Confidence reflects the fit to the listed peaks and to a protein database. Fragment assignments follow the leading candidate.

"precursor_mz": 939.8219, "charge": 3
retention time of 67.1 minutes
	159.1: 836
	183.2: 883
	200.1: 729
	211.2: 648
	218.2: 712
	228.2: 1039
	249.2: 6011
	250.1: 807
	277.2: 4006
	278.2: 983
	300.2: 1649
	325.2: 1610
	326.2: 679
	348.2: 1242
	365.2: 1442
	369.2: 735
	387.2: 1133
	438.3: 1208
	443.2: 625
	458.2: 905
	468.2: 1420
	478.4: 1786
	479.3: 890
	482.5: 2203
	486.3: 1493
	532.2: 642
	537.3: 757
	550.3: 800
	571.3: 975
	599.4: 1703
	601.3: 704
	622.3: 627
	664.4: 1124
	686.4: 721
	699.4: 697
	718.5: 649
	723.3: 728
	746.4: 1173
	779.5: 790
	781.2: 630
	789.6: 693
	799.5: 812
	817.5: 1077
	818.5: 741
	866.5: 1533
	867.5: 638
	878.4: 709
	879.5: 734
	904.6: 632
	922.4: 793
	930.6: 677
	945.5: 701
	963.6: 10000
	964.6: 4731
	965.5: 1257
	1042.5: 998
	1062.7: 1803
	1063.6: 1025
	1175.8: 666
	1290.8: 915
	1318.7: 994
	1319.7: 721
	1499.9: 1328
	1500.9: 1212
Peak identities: 218.2 [y2], 365.2 [y3], 183.2 [y3^2+], 478.4 [y4], 664.4 [y6], 779.5 [y7], 866.5 [y8], 963.6 [y9], 482.5 [y9^2+], 1062.7 [y10], 1175.8 [y11], 1499.9 [y14], 277.2 [b2], 348.2 [b3], 550.3 [b5], 1318.7 [b11], 878.4 [b15^2+], 200.1 [y2-H2O], 945.5 [y9-H2O], 930.6 [y17-H2O^2+], 922.4 [b8-H2O], 699.4 [b12-H2O^2+], 249.2 [a2], 867.5 [y8 M+1], 964.6 [y9 M+1], 1063.6 [y10 M+1], 1319.7 [b11 M+1], 1500.9 [y14 M+1]
Proposed peptides:
1) LYASDFENSKYPLNIVPSDSVLFAK | confident
Molecular formula: C131H197N29O40
Intensity explained: 60%
Cleavages seen: 13 of 24
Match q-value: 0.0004
Species: Trypanosoma brucei
Order not fixed by the main ion series: L1-Y2, S4-D5, F6-Y11, P12-N14, S20-V21, A24-K25

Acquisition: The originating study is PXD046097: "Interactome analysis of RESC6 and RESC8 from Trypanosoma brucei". Sample from Trypanosoma brucei. Conditions of this sample: strain: procyclic form 29-13; material: mitochondrial extract; extract: streptavidin pulldown of biotinylated proteins; genotype: RESC8-TurboID, RESC14 RNAi. Digested with trypsin. The spectra come from Orbitrap Fusion Lumos, and fragmentation was by HCD. MS2 resolution: low (0.5 m/z tolerance).